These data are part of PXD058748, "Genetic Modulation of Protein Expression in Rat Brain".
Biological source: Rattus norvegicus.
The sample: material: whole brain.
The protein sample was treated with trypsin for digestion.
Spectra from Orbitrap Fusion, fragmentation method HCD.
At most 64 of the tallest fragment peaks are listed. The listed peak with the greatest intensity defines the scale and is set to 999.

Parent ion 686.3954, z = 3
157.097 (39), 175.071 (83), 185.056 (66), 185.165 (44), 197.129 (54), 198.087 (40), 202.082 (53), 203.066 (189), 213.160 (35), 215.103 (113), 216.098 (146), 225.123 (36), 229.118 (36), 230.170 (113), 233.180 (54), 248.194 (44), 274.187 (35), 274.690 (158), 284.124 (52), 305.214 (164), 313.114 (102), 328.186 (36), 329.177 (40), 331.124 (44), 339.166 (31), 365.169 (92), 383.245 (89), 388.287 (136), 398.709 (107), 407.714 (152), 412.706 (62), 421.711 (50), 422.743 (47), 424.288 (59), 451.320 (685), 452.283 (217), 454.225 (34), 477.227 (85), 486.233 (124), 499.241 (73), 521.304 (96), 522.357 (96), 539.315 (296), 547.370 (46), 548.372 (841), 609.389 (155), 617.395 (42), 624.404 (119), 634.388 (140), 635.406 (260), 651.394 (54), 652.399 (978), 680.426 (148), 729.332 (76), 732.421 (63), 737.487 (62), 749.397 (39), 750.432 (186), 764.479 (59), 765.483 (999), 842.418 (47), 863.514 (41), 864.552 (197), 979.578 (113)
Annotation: 451.320 is y_1 +K[+304.2071]; 548.372 is y_2 +P; 274.690 is y_2^2; 635.406 is y_3 +S; 750.432 is y_4 +D; 863.514 is y_5 +L; 452.283 is b_1 +[+304.2071]-F; 539.315 is b_2 +S; 652.399 is b_3 +L; 765.483 is b_4 +L; 864.552 is b_5 +V; 979.578 is b_6 +D; 617.395 is y_3-18; 732.421 is y_4-18; 521.304 is b_2-18; 634.388 is b_3-18; 424.288 is a_1; 624.404 is a_3; 737.487 is a_4; 175.071 is internal DS-28; 185.056 is internal DS-18; 185.165 is internal LV-28; 198.087 is internal SQ-18; 203.066 is internal DS; 213.160 is internal LV; 215.103 is internal VD; 216.098 is internal SQ; 229.118 is internal LD; 313.114 is internal DSQ-18; 328.186 is internal LVD; 331.124 is internal DSQ; 305.214 is intact tag
Suggested sequence: [+304.2071]-FSLLVDSQLDSPK[+304.2071] (prob. 99%)
Modified residues: a TMTpro tag on the N-terminus and a TMTpro tag on K13; Formula: C81[13C]14H155N17[15N]4O28; Calculated monoisotopic mass: 2056.1702 Da; Mass error: -2.8 ppm; Intensity explained: 74%; Bonds covered: 11 of 12; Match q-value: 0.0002; Source protein: Contactin-associated protein 1 (Cntnap1, P97846); Residues the ladder does not order: S7-Q8